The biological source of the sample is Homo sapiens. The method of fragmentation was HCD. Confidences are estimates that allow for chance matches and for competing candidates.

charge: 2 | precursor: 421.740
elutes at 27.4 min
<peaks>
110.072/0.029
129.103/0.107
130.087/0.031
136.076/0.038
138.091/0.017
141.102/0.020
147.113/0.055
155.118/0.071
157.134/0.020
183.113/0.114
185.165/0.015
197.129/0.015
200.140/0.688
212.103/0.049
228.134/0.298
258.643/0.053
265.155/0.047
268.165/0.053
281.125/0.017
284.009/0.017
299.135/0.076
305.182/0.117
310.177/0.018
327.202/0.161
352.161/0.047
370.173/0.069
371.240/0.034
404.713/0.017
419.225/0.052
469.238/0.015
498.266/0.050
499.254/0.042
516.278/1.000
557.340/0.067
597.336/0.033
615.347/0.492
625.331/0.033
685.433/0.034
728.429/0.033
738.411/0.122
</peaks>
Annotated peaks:
129.10  y1-H2O
130.09  y1-NH3
147.11  y1
197.13  internal-VP
200.14  a2
212.10  internal-PN
228.13  b2
258.64  y5²⁺
281.13  internal-PNS-H2O
299.14  internal-PNS
305.18  y3
310.18  b3-NH3
327.20  b3
370.17  internal-PNSA
419.23  y4
498.27  y5-H2O
499.25  y5-NH3
516.28  y5
597.34  y6-H2O
615.35  y6
625.33  b6
728.43  y7
Sequences that fit: {"NLVPNSAK": "firm"}
Mods: none | Explained intensity: 82% | Cleavages seen: 7 of 7 | Organism: Homo sapiens | Order not shown by the fragments: none